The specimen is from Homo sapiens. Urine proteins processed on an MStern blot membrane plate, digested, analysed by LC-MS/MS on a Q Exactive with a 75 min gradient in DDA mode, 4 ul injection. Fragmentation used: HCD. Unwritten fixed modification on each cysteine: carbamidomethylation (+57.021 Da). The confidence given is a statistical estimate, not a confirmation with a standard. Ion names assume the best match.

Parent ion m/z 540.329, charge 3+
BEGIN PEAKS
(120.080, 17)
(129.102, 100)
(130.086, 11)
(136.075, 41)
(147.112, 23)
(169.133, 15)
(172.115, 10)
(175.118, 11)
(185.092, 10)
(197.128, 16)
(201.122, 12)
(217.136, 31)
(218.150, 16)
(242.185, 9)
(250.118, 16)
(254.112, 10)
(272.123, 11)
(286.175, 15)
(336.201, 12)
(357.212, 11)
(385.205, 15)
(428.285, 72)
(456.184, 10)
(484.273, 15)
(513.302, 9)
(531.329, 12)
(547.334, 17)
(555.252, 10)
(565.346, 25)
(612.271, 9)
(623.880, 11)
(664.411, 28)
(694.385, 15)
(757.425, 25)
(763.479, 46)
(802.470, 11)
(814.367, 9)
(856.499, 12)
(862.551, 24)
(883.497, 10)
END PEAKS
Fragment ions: 147.112 y1 | 218.150 y2 | 428.285 y4 | 565.346 y5 | 664.411 y6 | 763.479 y7 | 862.551 y8 | 623.880 y12++ | 757.425 b7 | 856.499 b8 | 129.102 y1-H2O | 130.086 y1-NH3 | 201.122 y2-NH3 | 217.136 a2 | 185.092 PS internal | 242.185 LK internal | 254.112 PSS-H2O internal | 272.123 PSS internal | 336.201 VVH internal | 385.205 PSSL internal | 484.273 PSSLV internal
Possible peptides:
1) MLKPSSLVVVHPLAK - 99%
Molecular formula: C75H131N19O18S
Share of listed intensity explained: 66%
Source protein: Pro-epidermal growth factor (EGF, P01133)
Neutral mass: 1617.965 Da
Order not fixed by the main ion series: M1-K3, P4-L7, P12-L13